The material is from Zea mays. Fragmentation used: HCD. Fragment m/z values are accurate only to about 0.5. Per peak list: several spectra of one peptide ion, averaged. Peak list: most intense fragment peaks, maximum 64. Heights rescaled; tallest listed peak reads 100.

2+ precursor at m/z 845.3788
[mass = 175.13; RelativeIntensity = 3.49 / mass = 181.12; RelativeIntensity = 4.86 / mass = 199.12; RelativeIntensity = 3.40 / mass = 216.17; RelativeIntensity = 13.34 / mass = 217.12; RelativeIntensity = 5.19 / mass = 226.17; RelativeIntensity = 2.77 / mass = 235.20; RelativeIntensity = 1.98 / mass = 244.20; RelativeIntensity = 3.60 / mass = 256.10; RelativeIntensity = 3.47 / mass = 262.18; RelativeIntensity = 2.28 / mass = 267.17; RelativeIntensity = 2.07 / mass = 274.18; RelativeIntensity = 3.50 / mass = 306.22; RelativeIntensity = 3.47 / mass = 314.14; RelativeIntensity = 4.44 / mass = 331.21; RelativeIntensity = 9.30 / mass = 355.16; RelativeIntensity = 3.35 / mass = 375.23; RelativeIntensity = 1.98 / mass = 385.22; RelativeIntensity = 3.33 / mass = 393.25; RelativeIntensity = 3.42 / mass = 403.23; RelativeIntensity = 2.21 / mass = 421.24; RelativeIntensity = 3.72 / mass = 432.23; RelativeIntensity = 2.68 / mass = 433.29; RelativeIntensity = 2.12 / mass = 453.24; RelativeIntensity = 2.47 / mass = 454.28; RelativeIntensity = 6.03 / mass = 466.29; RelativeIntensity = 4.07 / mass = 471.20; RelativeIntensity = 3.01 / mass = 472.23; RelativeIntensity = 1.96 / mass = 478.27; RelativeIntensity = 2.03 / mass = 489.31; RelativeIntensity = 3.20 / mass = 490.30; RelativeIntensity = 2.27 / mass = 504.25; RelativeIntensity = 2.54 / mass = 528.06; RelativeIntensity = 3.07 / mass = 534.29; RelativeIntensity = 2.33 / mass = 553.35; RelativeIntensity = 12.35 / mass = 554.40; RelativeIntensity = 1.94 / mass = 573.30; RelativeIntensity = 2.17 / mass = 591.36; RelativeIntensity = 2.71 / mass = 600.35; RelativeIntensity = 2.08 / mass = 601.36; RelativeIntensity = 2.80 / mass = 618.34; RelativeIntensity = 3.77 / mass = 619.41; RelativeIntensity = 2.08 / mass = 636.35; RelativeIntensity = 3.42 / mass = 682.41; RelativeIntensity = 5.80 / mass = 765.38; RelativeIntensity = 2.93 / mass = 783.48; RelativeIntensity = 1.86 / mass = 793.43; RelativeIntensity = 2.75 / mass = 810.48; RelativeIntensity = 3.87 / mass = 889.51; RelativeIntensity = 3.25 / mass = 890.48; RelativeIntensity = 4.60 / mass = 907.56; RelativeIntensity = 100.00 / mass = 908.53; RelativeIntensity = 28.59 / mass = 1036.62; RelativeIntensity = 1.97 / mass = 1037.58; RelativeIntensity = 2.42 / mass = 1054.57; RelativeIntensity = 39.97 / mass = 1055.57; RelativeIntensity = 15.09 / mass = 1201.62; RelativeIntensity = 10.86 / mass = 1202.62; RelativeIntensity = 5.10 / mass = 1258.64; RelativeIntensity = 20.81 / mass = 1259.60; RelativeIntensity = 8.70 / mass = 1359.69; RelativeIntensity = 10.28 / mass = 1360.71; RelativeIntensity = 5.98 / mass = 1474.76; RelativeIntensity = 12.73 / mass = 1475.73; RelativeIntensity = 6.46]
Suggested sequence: SQDTGFFPQESGFSR 99%
Calculated mass: 1688.7431 Da
Matched intensity: 84%
Cleavages seen: 12 of 14
Residues the ladder does not order: S1-Q2, G12-F13
Ion assignments: {"907.56": "y8", "1054.57": "y9", "908.53": "y8+i", "1258.64": "y11", "1055.57": "y9+i", "216.17": "b2", "1474.76": "y13", "553.35": "y5", "1201.62": "y10", "1359.69": "y12", "331.21": "b3", "1259.60": "y11+i", "1475.73": "y13+i", "454.28": "y8^2", "1360.71": "y12+i", "682.41": "y6", "1202.62": "y10+i", "890.48": "y8-NH3", "314.14": "b3-NH3", "466.29": "y4", "810.48": "y7", "618.34": "b6-H2O", "244.20": "y2-H2O", "175.13": "y1", "636.35": "b6", "199.12": "b2-NH3", "889.51": "y8-H2O", "489.31": "b5", "528.06": "y9^2", "471.20": "b5-H2O", "765.38": "b7-H2O", "601.36": "y10^2", "793.43": "y7-NH3", "432.23": "b4", "1037.58": "y9-NH3", "262.18": "y2", "1036.62": "y9-H2O", "554.40": "y5+i", "783.48": "b7"}